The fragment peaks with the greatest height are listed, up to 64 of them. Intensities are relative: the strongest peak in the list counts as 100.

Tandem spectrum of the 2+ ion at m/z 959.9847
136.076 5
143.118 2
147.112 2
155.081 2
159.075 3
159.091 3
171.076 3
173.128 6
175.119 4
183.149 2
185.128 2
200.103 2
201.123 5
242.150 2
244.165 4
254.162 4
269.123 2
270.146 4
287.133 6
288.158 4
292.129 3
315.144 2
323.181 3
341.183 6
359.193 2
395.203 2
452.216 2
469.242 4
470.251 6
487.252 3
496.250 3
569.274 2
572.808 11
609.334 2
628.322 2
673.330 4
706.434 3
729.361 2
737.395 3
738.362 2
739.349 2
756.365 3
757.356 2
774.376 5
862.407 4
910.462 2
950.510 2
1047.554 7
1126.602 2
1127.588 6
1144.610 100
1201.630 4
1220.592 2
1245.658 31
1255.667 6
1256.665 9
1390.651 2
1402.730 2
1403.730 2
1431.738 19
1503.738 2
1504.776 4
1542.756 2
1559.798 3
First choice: SLSAQWTPPNVQLTGYR as its M+1 isotope
Confidence: 0.90
Modifications: none
Molecular formula: C86H132N24O26
Intensity explained: 76%
Bond coverage: 13 of 16
Measured neutral mass: 1917.955 Da (M+1 peak)
Order not shown by the fragments: S1-L2, N10-V11, G15-Y16
Marked peaks: {"136.08": "imm. Y", "159.08": "internal SA", "159.09": "imm. W", "173.13": "a2", "175.12": "y1", "200.10": "internal AQ", "201.12": "b2", "242.15": "internal QL", "269.12": "internal SAQ-H2O", "270.15": "b3-H2O", "287.13": "internal SAQ", "288.16": "b3", "315.14": "internal QW", "341.18": "b4-H2O", "359.19": "b4", "395.20": "y3", "469.24": "b5-H2O", "487.25": "b5", "496.25": "y4", "572.81": "y10²⁺", "609.33": "y5", "673.33": "b6", "737.40": "y6", "756.37": "b7-H2O", "757.36": "b7-NH3", "774.38": "b7", "950.51": "y8", "1047.55": "y9", "1126.60": "y10-H2O", "1127.59": "y10-NH3", "1144.61": "y10", "1245.66": "y11", "1431.74": "y12", "1542.76": "y13-NH3", "1559.80": "y13"}

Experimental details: Derived from Homo sapiens. Recorded for this sample: material: lung tissue; clinical group: lung adenocarcinoma tumor; method: nanoLC-MS/MS, Q Exactive Plus, data-dependent, label-free. Fragmentation mode: HCD.